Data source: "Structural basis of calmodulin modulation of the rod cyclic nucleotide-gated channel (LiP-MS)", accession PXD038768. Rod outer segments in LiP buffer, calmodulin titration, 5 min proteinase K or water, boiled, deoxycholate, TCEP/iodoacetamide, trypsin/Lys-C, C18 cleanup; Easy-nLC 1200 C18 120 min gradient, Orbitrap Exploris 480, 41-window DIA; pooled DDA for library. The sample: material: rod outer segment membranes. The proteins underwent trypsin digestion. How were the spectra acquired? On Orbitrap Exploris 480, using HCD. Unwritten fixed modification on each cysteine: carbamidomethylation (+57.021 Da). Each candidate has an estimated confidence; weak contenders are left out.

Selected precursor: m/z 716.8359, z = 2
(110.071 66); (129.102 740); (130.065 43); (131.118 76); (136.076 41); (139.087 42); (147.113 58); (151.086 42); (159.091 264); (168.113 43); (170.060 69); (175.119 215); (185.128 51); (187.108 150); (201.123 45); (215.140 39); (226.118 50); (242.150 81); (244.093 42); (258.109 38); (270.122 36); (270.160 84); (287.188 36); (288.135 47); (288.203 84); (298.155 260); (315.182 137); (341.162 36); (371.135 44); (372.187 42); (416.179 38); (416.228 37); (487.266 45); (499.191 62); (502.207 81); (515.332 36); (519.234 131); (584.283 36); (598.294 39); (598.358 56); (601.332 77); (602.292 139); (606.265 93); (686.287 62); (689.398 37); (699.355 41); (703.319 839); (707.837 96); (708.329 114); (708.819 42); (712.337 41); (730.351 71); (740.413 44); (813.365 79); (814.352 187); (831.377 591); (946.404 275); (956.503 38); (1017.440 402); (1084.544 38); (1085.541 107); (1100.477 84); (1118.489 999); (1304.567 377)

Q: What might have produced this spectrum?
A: KWTADQPSPSCR
Chance of being right: 0.99

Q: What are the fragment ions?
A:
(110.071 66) n/a; (129.102 740) n/a; (130.065 43) n/a; (131.118 76) n/a; (136.076 41) n/a; (139.087 42) n/a; (147.113 58) n/a; (151.086 42) n/a; (159.091 264) imm(W); (168.113 43) n/a; (170.060 69) n/a; (175.119 215) y1; (185.128 51) n/a; (187.108 150) n/a; (201.123 45) n/a; (215.140 39) n/a; (226.118 50) QP internal; (242.150 81) n/a; (244.093 42) DQ internal; (258.109 38) n/a; (270.122 36) WT-18 internal; (270.160 84) n/a; (287.188 36) a2; (288.135 47) WT internal; (288.203 84) n/a; (298.155 260) b2-17; (315.182 137) b2; (341.162 36) n/a; (371.135 44) n/a; (372.187 42) n/a; (416.179 38) TADQ internal; (416.228 37) b3; (487.266 45) b4; (499.191 62) n/a; (502.207 81) y4-17; (515.332 36) n/a; (519.234 131) y4; (584.283 36) b5-18; (598.294 39) n/a; (598.358 56) n/a; (601.332 77) n/a; (602.292 139) b5; (606.265 93) y5; (686.287 62) y6-17; (689.398 37) n/a; (699.355 41) n/a; (703.319 839) y6; (707.837 96) n/a; (708.329 114) n/a; (708.819 42) n/a; (712.337 41) b6-18; (730.351 71) b6; (740.413 44) n/a; (813.365 79) y7-18; (814.352 187) y7-17; (831.377 591) y7; (946.404 275) y8; (956.503 38) n/a; (1017.440 402) y9; (1084.544 38) n/a; (1085.541 107) n/a; (1100.477 84) y10-18; (1118.489 999) y10; (1304.567 377) y11

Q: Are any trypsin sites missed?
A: No cut occurred after K1, so the count is 1.

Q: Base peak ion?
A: That peak, m/z 1118.489, is y10: the last 10 residues (TADQPSPSCR), charge 1+.

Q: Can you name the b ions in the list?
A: b2, b3, b4, b5 and b6.